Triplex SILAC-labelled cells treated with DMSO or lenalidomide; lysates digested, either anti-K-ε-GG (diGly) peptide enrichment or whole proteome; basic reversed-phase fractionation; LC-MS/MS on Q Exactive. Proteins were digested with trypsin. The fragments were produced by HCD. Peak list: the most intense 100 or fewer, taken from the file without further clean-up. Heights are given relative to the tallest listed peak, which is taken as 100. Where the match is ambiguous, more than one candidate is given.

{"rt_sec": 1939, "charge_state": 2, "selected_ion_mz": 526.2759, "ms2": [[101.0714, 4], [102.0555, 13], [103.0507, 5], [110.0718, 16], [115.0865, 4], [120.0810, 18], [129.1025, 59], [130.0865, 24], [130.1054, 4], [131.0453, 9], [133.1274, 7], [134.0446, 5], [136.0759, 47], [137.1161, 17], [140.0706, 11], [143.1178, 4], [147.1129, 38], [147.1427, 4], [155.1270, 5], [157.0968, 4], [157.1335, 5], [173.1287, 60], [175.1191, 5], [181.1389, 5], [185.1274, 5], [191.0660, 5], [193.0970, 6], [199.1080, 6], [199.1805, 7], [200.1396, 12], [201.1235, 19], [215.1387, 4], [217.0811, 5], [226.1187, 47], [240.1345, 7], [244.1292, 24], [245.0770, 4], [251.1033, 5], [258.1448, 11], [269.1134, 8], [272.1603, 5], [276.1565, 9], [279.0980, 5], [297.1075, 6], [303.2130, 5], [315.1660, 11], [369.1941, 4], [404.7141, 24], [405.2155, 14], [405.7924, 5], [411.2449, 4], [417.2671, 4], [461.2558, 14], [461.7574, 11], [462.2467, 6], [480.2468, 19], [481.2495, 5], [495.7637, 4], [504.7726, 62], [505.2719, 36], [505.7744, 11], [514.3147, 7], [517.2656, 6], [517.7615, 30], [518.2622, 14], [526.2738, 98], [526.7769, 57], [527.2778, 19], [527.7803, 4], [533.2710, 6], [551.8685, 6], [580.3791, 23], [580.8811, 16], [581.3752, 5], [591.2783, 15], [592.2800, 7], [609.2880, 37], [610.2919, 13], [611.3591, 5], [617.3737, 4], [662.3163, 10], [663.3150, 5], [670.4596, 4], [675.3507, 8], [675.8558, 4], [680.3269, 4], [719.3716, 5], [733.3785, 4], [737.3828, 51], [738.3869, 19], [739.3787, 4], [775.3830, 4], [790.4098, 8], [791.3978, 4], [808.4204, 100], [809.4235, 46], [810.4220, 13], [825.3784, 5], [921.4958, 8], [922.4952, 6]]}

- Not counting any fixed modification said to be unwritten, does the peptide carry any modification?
  Yes, modified as follows: carbamylation on the N-terminus.

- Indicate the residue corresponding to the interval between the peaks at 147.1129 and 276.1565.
  Observed difference: 129.0436. Matching residue: glutamate (E). Residue mass: 129.0426.

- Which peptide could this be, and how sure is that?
  * (carb)-SIAKEGFEK (prob. 99%)

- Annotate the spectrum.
  808.4204: y7, 526.2738: precursor(2+), 129.1025: y1-H2O, 526.7769: precursor(2+)+i, 737.3828: y6, 226.1187: b2-H2O, 809.4235: y7+i, 147.1129: y1, 609.2880: y5, 517.7615: precursor-NH3(2+), 244.1292: b2, 130.0865: y1-NH3, 404.7141: y7(2+), 480.2468: y4, 527.2778: precursor(2+)+2i, 738.3869: y6+i, 120.0810: imm(F), 591.2783: y5-H2O, 518.2622: precursor-NH3(2+)+i, 461.2558: y8(2+), 405.2155: y3-H2O, 610.2919: y5+i, 810.4220: y7+2i, 102.0555: imm(E), 200.1396: AK internal, 461.7574: y8(2+)+i, 315.1660: b3, 258.1448: y2-H2O, 276.1565: y2, 131.0453: b1, 790.4098: y7-H2O, 921.4958: y8, 592.2800: y5-H2O+i, 517.2656: precursor-H2O(2+), 922.4952: y8+i, 103.0507: a1, 719.3716: y6-H2O, 185.1274: IA internal, 481.2495: y4+i, 157.1335: IA-CO internal, 369.1941: y6(2+), 791.3978: y7-NH3, 130.1054: y1-H2O+i, 527.7803: precursor(2+)+3i

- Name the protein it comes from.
  60 kDa heat shock protein, mitochondrial (HSPD1, P10809), residues 122 to 130.

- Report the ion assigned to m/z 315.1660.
  At m/z 315.1660 the ion is b3, which denotes the first 3 residues (SIA), charge 1+.